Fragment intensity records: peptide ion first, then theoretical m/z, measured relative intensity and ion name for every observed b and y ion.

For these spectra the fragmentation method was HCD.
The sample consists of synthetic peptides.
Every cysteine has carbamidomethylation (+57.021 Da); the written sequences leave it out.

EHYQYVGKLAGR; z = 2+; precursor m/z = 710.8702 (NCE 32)
175.119|8 "y1"
232.140|6 "y2"
267.109|100 "b2"
303.178|10 "y3"
416.262|15 "y4"
430.172|47 "b3"
496.288|1 "y9^2"
544.357|6 "y5"
558.231|14 "b4"
577.819|13 "y10^2"
601.378|50 "y6"
646.349|27 "y11^2"
700.446|45 "y7"
721.294|8 "b5"
820.362|6 "b6"
863.510|68 "y8"
991.568|68 "y9"
1118.563|1 "b9"
1154.632|100 "y10"

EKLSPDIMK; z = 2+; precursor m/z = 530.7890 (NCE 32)
147.113|31 "y1"
258.145|12 "b2"
278.153|33 "y2"
302.162|2 "y5^2"
371.229|24 "b3"
391.237|27 "y3"
458.261|7 "b4"
466.268|19 "y8^2"
506.264|7 "y4"
603.317|95 "y5"
670.341|6 "b6"
690.349|98 "y6"
783.425|4 "b7"
803.433|100 "y7"
914.465|2 "b8"

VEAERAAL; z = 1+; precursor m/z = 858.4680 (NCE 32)
229.118|25 "b2"
300.155|25 "b3"
429.198|13 "b4"
430.277|49 "y4"
585.299|51 "b5"
630.357|100 "y6"
656.336|14 "b6"
727.373|14 "b7"
759.400|4 "y7"